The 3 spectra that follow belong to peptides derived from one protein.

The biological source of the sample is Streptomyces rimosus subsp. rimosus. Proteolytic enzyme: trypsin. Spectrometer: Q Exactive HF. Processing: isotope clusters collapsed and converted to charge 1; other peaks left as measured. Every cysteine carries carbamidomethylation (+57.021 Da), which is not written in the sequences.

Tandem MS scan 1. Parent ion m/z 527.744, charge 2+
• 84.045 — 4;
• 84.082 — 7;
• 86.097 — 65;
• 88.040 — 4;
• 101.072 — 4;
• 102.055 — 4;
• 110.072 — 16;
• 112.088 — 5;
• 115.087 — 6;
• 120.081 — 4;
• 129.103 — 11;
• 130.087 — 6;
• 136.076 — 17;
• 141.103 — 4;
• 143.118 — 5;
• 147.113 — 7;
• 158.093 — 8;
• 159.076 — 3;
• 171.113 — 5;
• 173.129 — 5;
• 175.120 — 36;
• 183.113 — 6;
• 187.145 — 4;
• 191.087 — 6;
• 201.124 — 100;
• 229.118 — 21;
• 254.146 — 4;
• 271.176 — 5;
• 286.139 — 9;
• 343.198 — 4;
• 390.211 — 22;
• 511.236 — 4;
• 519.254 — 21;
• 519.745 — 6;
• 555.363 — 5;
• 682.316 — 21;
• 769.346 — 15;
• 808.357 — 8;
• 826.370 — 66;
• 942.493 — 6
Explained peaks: 84.045 immonium E-H2O, 86.097 immonium L/I, 88.040 a1, 102.055 immonium E, 112.088 immonium R-NH3, 136.076 immonium Y, 143.118 internal LG-CO, 158.093 y1-NH3, 159.076 internal SA, 171.113 internal LG, 175.120 y1, 201.124 a2, 229.118 b2, 286.139 b3, 390.211 y4, 519.254 y5, 682.316 y6, 769.346 y7, 808.357 y8-H2O, 826.370 y8
Possible peptides:
1) DLGSYEGSAR (near certain)

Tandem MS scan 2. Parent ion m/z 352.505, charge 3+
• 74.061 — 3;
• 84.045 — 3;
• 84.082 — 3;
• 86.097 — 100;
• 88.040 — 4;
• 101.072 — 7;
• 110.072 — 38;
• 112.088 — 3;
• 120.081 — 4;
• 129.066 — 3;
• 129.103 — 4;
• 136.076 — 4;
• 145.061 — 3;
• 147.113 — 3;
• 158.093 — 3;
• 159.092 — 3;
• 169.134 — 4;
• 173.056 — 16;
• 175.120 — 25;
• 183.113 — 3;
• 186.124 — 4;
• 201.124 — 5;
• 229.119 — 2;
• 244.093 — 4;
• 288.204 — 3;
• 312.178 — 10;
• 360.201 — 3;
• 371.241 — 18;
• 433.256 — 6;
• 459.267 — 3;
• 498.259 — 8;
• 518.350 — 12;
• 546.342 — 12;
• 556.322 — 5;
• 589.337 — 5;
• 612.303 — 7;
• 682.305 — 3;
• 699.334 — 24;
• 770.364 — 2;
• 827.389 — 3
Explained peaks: 86.097 immonium L/I, 88.040 immonium D, 101.072 internal GA-CO, 110.072 immonium H, 112.088 immonium R-NH3, 129.066 internal GA, 145.061 internal DG-CO, 158.093 y1-NH3, 159.092 immonium W, 173.056 internal DG, 175.120 y1, 201.124 a2, 229.119 b2, 244.093 internal DGA, 312.178 y2, 498.259 y3, 612.303 y4, 682.305 y5-NH3, 699.334 y5, 770.364 y6, 827.389 y7
Possible peptides:
1) IDGASNWHR (near certain)

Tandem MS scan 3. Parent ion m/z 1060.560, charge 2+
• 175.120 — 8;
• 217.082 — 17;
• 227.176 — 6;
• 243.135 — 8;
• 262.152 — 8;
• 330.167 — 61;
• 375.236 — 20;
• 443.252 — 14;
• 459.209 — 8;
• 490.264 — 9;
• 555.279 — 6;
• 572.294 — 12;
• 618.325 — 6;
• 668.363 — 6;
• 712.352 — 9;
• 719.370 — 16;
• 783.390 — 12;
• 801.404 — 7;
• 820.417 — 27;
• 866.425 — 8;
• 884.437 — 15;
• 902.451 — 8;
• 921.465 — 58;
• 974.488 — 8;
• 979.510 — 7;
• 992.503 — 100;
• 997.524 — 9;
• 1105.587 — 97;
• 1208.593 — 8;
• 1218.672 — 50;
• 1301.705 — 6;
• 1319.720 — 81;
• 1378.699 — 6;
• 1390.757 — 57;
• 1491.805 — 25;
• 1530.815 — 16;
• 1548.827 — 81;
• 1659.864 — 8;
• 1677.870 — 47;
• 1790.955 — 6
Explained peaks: 175.120 y1, 217.082 b2, 227.176 internal LL, 243.135 internal LE, 262.152 y2, 330.167 b3, 375.236 y3, 443.252 b4, 490.264 y4, 572.294 b5, 618.325 y5, 712.352 b7-H2O, 719.370 y6, 783.390 b8-H2O, 801.404 b8, 820.417 y7, 884.437 b9-H2O, 902.451 b9, 921.465 y8, 974.488 y9-H2O, 992.503 y9, 997.524 b10-H2O, 1105.587 y10, 1218.672 y11, 1301.705 y12-H2O, 1319.720 y12, 1390.757 y13, 1491.805 y14, 1530.815 y15-H2O, 1548.827 y15, 1659.864 y16-H2O, 1677.870 y16, 1790.955 y17
Possible peptides:
1) TDLLEGTATLLATTTQDLSR (near certain)

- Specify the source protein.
  Aminopeptidase N (pepN1, A0ABY3YV62).

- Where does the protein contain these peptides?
  TDLLEGTATLLATTTQDLSR (61-80), IDGASNWHR (138-146), DLGSYEGSAR (246-255).

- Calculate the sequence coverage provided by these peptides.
  8%, that is 39 of 505 residues.